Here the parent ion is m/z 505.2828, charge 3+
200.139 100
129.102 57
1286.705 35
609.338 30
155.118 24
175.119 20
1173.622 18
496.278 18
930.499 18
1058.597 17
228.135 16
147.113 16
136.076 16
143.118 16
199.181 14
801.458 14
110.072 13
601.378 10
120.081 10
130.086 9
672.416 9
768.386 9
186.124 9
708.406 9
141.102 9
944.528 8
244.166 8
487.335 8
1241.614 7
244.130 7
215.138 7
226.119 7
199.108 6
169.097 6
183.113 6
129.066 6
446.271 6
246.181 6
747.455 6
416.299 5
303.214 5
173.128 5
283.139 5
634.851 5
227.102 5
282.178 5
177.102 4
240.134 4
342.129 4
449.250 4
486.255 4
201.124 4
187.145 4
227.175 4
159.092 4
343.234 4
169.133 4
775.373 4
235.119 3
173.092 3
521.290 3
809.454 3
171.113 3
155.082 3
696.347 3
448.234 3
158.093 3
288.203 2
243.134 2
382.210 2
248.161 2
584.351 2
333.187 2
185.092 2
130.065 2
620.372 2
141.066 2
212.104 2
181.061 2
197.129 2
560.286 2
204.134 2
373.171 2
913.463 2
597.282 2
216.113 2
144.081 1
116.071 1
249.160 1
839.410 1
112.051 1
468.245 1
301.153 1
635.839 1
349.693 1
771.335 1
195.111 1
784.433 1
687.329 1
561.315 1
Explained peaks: [(175.119, "y1+ +R"), (303.214, "y2+ +K"), (416.299, "y3+ +I"), (487.335, "y4+ +A"), (601.378, "y5+ +N"), (672.416, "y6+ +A"), (801.458, "y7+ +E"), (930.499, "y8+ +E"), (1058.597, "y9+ +K"), (1173.622, "y10+ +D"), (1286.705, "y11+ +L"), (228.135, "b2+ +(cam)-GI"), (913.463, "b8+"), (158.093, "y1-NH3+"), (784.433, "y7-NH3+"), (521.290, "y9-NH3++"), (634.851, "y11-H2O++"), (448.234, "b8-H2O++"), (200.139, "a2+"), (373.171, "DKE internal"), (486.255, "LDKE internal")]
First choice: (cam)-GILDKEEANAIKR 70%

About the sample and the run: This sample is of Mus musculus origin. Protein digestion was performed with trypsin. Spectra from timsTOF. Where isotope peaks gave a fragment's charge, it was converted to its singly charged m/z.